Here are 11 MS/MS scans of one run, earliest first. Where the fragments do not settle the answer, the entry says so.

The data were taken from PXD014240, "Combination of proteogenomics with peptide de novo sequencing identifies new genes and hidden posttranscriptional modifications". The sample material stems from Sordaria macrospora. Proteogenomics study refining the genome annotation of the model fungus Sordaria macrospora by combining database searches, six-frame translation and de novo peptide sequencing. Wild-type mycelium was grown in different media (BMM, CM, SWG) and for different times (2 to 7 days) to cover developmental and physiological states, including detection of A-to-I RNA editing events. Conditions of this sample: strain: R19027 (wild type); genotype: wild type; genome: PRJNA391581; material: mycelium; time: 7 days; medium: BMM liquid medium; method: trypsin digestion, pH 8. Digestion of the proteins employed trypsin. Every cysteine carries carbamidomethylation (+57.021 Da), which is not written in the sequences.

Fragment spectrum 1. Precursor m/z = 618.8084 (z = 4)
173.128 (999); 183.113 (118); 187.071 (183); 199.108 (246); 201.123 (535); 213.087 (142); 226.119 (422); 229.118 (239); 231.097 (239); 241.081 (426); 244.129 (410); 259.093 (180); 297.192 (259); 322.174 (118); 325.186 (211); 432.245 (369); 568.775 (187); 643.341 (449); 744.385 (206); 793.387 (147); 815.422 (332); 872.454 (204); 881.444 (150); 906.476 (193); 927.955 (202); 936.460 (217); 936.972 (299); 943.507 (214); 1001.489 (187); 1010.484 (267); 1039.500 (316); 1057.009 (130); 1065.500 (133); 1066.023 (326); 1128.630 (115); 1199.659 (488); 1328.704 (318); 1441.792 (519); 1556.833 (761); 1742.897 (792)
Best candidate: AATVEEEGEDLEAGKKATPNPTSK 99%
Bonds covered: 14 of 23
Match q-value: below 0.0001
Observed mass: 2471.204 Da
Order not fixed by the main ion series: A1-T3, G8-E9, G14-K15, P19-N20, P21-K24
Assigned peaks: [(432.245, "y(4)"), (643.341, "y(6)"), (322.174, "y(6)(2+)"), (744.385, "y(7)"), (815.422, "y(8)"), (943.507, "y(9)"), (1128.630, "y(11)"), (1199.659, "y(12)"), (1328.704, "y(13)"), (1441.792, "y(14)"), (1556.833, "y(15)"), (1742.897, "y(17)"), (936.460, "y(18)(2+)"), (1065.500, "y(20)(2+)"), (244.129, "b(3)"), (927.955, "y(18)-NH3(2+)"), (1057.009, "y(20)-NH3(2+)"), (226.119, "b(3)-H2O"), (325.186, "b(4)-H2O"), (173.128, "int TV-CO"), (183.113, "int TV-H2O"), (187.071, "int EG"), (199.108, "int TP"), (201.123, "int TV"), (229.118, "int VE"), (231.097, "int EE-CO"), (241.081, "int EE-H2O"), (259.093, "int EE")]

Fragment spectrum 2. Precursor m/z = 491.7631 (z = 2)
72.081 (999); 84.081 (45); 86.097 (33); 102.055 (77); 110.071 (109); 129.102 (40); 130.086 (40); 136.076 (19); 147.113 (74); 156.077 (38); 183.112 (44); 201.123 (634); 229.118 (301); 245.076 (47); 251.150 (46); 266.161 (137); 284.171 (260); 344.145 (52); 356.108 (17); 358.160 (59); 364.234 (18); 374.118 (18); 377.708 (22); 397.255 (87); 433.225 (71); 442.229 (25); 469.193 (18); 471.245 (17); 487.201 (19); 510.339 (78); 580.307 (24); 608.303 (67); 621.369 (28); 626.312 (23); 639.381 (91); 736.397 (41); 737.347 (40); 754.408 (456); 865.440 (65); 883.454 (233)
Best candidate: EVLDELHK 75%
Observed mass: 981.512 Da
Assigned peaks: [(147.113, "y(1)"), (284.171, "y(2)"), (397.255, "y(3)"), (754.408, "y(6)"), (377.708, "y(6)(2+)"), (229.118, "b(2)"), (129.102, "y(1)-H2O"), (130.086, "y(1)-NH3"), (266.161, "y(2)-H2O"), (736.397, "y(6)-H2O"), (102.055, "a(1)"), (201.123, "a(2)"), (245.076, "int DE"), (251.150, "int LH"), (358.160, "int LDE"), (471.245, "int LDEL"), (72.081, "imm. V"), (84.081, "imm. K-NH3"), (86.097, "imm. L/I"), (110.071, "imm. H")]

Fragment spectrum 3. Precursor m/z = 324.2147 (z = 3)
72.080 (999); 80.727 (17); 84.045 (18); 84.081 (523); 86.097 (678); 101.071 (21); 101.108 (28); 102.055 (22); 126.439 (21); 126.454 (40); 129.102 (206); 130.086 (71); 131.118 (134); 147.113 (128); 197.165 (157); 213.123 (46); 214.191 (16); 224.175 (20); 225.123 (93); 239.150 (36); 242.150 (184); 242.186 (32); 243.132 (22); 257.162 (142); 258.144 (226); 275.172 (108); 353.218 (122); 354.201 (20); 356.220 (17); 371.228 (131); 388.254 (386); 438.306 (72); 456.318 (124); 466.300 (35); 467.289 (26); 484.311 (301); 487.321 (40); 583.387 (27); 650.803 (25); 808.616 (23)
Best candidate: KIELVLQK 99%
Bonds covered: 6 of 7
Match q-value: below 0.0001
Observed mass: 969.622 Da
Order not fixed by the main ion series: K1-I2
Assigned peaks: [(147.113, "y(1)"), (275.172, "y(2)"), (388.254, "y(3)"), (487.321, "y(4)"), (242.186, "b(2)"), (371.228, "b(3)"), (484.311, "b(4)"), (129.102, "y(1)-H2O"), (130.086, "y(1)-NH3"), (257.162, "y(2)-H2O"), (258.144, "y(2)-NH3"), (356.220, "y(6)-H2O(2+)"), (224.175, "b(2)-H2O"), (353.218, "b(3)-H2O"), (354.201, "b(3)-NH3"), (466.300, "b(4)-H2O"), (467.289, "b(4)-NH3"), (101.108, "a(1)"), (214.191, "a(2)"), (456.318, "a(4)"), (225.123, "int IE-H2O"), (242.150, "int LQ"), (243.132, "int IE"), (72.080, "imm. V"), (84.045, "imm. E-H2O"), (84.081, "imm. K-NH3"), (86.097, "imm. L/I"), (101.071, "imm. Q"), (102.055, "imm. E")]

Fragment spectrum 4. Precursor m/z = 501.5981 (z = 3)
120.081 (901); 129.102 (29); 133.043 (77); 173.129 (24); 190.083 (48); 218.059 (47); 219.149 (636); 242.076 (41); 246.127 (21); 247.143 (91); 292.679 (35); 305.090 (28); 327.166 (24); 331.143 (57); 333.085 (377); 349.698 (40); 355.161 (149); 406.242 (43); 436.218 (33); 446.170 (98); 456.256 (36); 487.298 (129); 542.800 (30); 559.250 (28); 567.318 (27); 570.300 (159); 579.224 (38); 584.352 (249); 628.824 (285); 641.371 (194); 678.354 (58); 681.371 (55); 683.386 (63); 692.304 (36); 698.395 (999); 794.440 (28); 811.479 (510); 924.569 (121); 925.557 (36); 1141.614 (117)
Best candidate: FVDGCILGGPPSRK 99%
Bonds covered: 10 of 13
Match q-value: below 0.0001
Observed mass: 1501.772 Da
Order not fixed by the main ion series: P11-K14
Assigned peaks: [(487.298, "y(4)"), (584.352, "y(5)"), (292.679, "y(5)(2+)"), (641.371, "y(6)"), (698.395, "y(7)"), (349.698, "y(7)(2+)"), (811.479, "y(8)"), (406.242, "y(8)(2+)"), (924.569, "y(9)"), (542.800, "y(10)(2+)"), (1141.614, "y(11)"), (628.824, "y(12)(2+)"), (678.354, "y(13)(2+)"), (247.143, "b(2)"), (579.224, "b(5)"), (692.304, "b(6)"), (129.102, "y(1)-H2O"), (567.318, "y(5)-NH3"), (681.371, "y(7)-NH3"), (219.149, "a(2)"), (218.059, "int GC"), (331.143, "int GCI"), (333.085, "int DGC"), (446.170, "int DGCI"), (120.081, "imm. F"), (133.043, "imm. C(cam)")]

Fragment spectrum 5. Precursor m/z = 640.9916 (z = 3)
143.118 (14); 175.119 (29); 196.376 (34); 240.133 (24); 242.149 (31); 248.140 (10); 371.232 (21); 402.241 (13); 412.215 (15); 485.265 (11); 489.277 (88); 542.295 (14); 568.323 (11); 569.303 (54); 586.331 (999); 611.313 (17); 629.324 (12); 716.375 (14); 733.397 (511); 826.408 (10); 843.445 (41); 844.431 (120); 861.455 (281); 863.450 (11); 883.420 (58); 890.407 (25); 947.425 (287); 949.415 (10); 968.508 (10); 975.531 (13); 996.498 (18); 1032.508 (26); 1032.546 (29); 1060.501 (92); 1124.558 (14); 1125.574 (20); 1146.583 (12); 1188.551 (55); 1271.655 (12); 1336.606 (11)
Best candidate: KELGGGSM[Oxidation]GGGLQFPSNLR 99%
Bonds covered: 12 of 18
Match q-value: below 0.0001
Observed mass: 1919.953 Da
Order not fixed by the main ion series: K1-L3, M8-G10, N17-L18
Assigned peaks: [(175.119, "y(1)"), (402.241, "y(3)"), (489.277, "y(4)"), (586.331, "y(5)"), (733.397, "y(6)"), (861.455, "y(7)"), (371.232, "b(3)"), (485.265, "b(5)"), (542.295, "b(6)"), (629.324, "b(7)"), (890.407, "b(10)"), (947.425, "b(11)"), (1060.501, "b(12)"), (1188.551, "b(13)"), (568.323, "y(5)-H2O"), (569.303, "y(5)-NH3"), (716.375, "y(6)-NH3"), (843.445, "y(7)-H2O"), (844.431, "y(7)-NH3"), (240.133, "b(2)-H2O"), (611.313, "b(7)-H2O"), (826.408, "b(10)-CH4SO"), (883.420, "b(11)-CH4SO"), (1032.508, "a(12)"), (242.149, "int LQ"), (412.215, "int PSNL")]

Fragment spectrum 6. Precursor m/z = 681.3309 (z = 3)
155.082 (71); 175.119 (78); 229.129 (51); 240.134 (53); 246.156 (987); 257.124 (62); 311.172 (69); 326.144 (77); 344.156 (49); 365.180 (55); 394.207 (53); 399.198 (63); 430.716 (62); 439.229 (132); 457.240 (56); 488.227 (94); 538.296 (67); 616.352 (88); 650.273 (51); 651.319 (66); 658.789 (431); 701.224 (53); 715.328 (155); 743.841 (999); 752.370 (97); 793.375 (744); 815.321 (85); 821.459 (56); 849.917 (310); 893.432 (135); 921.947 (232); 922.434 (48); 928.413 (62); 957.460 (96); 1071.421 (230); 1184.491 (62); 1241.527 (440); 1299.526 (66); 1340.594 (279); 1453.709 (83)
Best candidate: GAAGSLVGLPEDDEDRVDAR 99%
Bonds covered: 13 of 19
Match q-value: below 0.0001
Observed mass: 2040.971 Da
Order not fixed by the main ion series: G1-A2, P10-D12, E14-D15, R16-D18
Assigned peaks: [(175.119, "y(1)"), (246.156, "y(2)"), (616.352, "y(5)"), (430.716, "y(7)(2+)"), (488.227, "y(8)(2+)"), (658.789, "y(11)(2+)"), (715.328, "y(12)(2+)"), (743.841, "y(13)(2+)"), (793.375, "y(14)(2+)"), (849.917, "y(15)(2+)"), (893.432, "y(16)(2+)"), (921.947, "y(17)(2+)"), (957.460, "y(18)(2+)"), (257.124, "b(4)"), (344.156, "b(5)"), (457.240, "b(6)"), (229.129, "y(2)-NH3"), (650.273, "y(11)-NH3(2+)"), (326.144, "b(5)-H2O"), (439.229, "b(6)-H2O"), (538.296, "b(7)-H2O"), (701.224, "int PEDDED")]

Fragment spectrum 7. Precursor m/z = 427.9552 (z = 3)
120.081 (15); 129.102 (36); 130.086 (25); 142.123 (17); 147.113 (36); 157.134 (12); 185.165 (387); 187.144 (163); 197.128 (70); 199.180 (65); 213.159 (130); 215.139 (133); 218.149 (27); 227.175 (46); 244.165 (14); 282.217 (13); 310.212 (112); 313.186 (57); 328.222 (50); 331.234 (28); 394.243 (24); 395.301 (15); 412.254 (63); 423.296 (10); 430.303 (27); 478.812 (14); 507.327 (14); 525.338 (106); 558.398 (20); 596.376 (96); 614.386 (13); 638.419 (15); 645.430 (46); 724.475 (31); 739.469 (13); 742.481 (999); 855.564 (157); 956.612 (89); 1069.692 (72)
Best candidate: VLLTIPSKVIAK 99%
Bonds covered: 10 of 11
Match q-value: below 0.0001
Observed mass: 1280.844 Da
Order not fixed by the main ion series: V1-L2
Assigned peaks: [(147.113, "y(1)"), (218.149, "y(2)"), (331.234, "y(3)"), (430.303, "y(4)"), (558.398, "y(5)"), (645.430, "y(6)"), (742.481, "y(7)"), (855.564, "y(8)"), (956.612, "y(9)"), (478.812, "y(9)(2+)"), (1069.692, "y(10)"), (213.159, "b(2)"), (129.102, "y(1)-H2O"), (130.086, "y(1)-NH3"), (185.165, "a(2)"), (187.144, "int LT-CO"), (197.128, "int LT-H2O"), (199.180, "int LL-CO"), (215.139, "int LT"), (227.175, "int LL"), (310.212, "int LLT-H2O"), (313.186, "int PSK"), (328.222, "int LLT"), (412.254, "int PSKV"), (525.338, "int PSKVI"), (596.376, "int PSKVIA")]

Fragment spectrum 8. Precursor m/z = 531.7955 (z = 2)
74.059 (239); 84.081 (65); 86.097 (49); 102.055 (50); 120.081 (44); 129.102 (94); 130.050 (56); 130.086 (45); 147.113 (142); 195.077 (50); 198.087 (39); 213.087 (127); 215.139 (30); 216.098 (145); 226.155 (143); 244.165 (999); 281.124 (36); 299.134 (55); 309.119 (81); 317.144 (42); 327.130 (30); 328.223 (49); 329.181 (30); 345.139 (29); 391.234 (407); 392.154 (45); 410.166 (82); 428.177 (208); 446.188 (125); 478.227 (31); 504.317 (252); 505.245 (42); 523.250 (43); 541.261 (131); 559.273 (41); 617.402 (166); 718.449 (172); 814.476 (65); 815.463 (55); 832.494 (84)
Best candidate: [Acetyl]-STNTILFPK 99%
Bonds covered: 8 of 8
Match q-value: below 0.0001
Observed mass: 1061.576 Da
Order not fixed by the main ion series: none
Assigned peaks: [(147.113, "y(1)"), (244.165, "y(2)"), (391.234, "y(3)"), (504.317, "y(4)"), (617.402, "y(5)"), (718.449, "y(6)"), (832.494, "y(7)"), (130.050, "b(1)"), (345.139, "b(3)"), (446.188, "b(4)"), (559.273, "b(5)"), (129.102, "y(1)-H2O"), (130.086, "y(1)-NH3"), (226.155, "y(2)-H2O"), (814.476, "y(7)-H2O"), (815.463, "y(7)-NH3"), (213.087, "b(2)-H2O"), (327.130, "b(3)-H2O"), (428.177, "b(4)-H2O"), (541.261, "b(5)-H2O"), (102.055, "a(1)"), (317.144, "a(3)"), (198.087, "int TN-H2O"), (215.139, "int TI"), (216.098, "int TN"), (328.223, "int TIL"), (329.181, "int NTI"), (74.059, "imm. T"), (84.081, "imm. K-NH3"), (86.097, "imm. L/I"), (120.081, "imm. F")]

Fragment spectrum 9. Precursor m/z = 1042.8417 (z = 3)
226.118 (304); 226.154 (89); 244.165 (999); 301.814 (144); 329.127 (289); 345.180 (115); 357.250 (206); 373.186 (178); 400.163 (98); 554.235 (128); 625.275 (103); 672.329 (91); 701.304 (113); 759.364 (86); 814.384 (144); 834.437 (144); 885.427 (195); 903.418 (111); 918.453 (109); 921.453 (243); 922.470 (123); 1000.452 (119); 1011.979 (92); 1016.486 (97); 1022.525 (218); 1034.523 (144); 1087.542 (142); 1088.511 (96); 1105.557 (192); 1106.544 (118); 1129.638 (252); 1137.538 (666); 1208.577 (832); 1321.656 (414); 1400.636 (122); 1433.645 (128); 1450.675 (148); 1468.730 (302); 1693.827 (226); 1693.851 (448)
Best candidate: SSLGVFDASGIAPACPQFLADTSSNEFLPK 90%
Bonds covered: 13 of 29
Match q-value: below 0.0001
Observed mass: 3125.503 Da
Order not fixed by the main ion series: S1-G4, V5-I11, P13-C15, P16-Q17, S24-F27, P29-K30
Assigned peaks: [(244.165, "y(2)"), (357.250, "y(3)"), (834.437, "y(7)"), (921.453, "y(8)"), (1022.525, "y(9)"), (1137.538, "y(10)"), (1208.577, "y(11)"), (1321.656, "y(12)"), (1468.730, "y(13)"), (1693.851, "y(15)"), (345.180, "b(4)"), (1034.523, "b(11)"), (1105.557, "b(12)"), (1433.645, "b(15)"), (226.154, "y(2)-H2O"), (918.453, "y(16)-H2O(2+)"), (759.364, "b(8)-H2O"), (903.418, "b(10)-H2O"), (1016.486, "b(11)-H2O"), (1087.542, "b(12)-H2O"), (226.118, "int PQ"), (329.127, "int PAC"), (373.186, "int PQF"), (400.163, "int APAC"), (554.235, "int PACPQ"), (701.304, "int PACPQF")]

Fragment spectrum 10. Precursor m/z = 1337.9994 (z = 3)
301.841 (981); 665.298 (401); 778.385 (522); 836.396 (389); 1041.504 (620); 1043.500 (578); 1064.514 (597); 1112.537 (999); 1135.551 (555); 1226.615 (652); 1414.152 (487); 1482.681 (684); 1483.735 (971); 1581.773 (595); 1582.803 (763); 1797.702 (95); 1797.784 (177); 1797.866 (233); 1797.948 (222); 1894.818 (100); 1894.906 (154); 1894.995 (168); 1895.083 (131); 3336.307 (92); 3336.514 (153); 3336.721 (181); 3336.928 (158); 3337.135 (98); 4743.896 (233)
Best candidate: HAAEQQLSQAAETNFSQYLVTLVQELANESAQSHIR 60%
Observed mass: 4010.976 Da
Assigned peaks: [(1041.504, "y(9)"), (1112.537, "y(10)"), (1581.773, "y(14)"), (1894.995, "y(17)"), (665.298, "b(6)"), (778.385, "b(7)"), (1064.514, "b(10)"), (1135.551, "b(11)")]

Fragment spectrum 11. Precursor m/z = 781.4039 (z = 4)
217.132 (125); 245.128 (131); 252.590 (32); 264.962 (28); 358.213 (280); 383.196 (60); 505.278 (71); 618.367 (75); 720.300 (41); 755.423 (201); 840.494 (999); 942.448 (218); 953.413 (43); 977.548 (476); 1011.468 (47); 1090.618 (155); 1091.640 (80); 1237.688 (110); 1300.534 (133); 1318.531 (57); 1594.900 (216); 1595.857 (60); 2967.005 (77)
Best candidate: LPFPGLDSDCESPLPFLFLHPVAGIIDR 90%
Bonds covered: 8 of 27
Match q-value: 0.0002
Observed mass: 3121.586 Da
Order not fixed by the main ion series: L1-F3, P4-D9, C10-S12, P13-L14, P15-L17, P21-R28
Assigned peaks: [(840.494, "y(8)"), (977.548, "y(9)"), (1090.618, "y(10)"), (1237.688, "y(11)"), (1594.900, "y(14)"), (358.213, "b(3)"), (942.448, "b(9)"), (1318.531, "b(12)"), (1300.534, "b(12)-H2O"), (217.132, "int PF-CO"), (245.128, "int PF"), (505.278, "int PFLF"), (755.423, "int PFLFLH")]